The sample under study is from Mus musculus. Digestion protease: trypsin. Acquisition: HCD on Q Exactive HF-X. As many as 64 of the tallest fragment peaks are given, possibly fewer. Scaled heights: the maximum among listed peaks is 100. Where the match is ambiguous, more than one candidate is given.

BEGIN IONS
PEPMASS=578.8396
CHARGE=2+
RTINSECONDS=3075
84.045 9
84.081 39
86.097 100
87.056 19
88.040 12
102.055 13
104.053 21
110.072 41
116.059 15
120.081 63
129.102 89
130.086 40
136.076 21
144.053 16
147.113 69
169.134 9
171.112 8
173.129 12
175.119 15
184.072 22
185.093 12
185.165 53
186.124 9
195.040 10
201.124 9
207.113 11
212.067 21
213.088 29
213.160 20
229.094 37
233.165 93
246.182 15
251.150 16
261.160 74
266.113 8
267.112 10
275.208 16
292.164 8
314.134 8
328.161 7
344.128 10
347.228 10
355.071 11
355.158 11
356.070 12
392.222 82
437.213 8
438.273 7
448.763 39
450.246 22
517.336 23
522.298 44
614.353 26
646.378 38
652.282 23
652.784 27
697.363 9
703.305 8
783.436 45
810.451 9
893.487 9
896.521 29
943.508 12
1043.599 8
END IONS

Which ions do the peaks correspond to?
86.097: imm(L/I) | 233.165: a2 | 129.102: y1-H2O | 392.222: y7 2+ | 261.160: b2 | 147.113: y1 | 120.081: imm(F) | 783.436: y7 | 522.298: y9 2+ | 110.072: imm(H) | 130.086: y1-NH3 | 448.763: y8 2+ | 84.081: imm(K-NH3) | 646.378: y6 | 896.521: y8 | 517.336: y5 | 251.150: int(LH) | 246.182: y2 | 102.055: imm(E) | 173.129: int(TV-CO) | 347.228: y3 | 201.124: int(TV) | 84.045: imm(E-H2O) | 893.487: b8-H2O | 810.451: b7 | 697.363: b6 | 1043.599: y9 | 171.112: int(GL) | 437.213: int(LHEG)

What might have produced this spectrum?
IFLHEGLTVK [99%]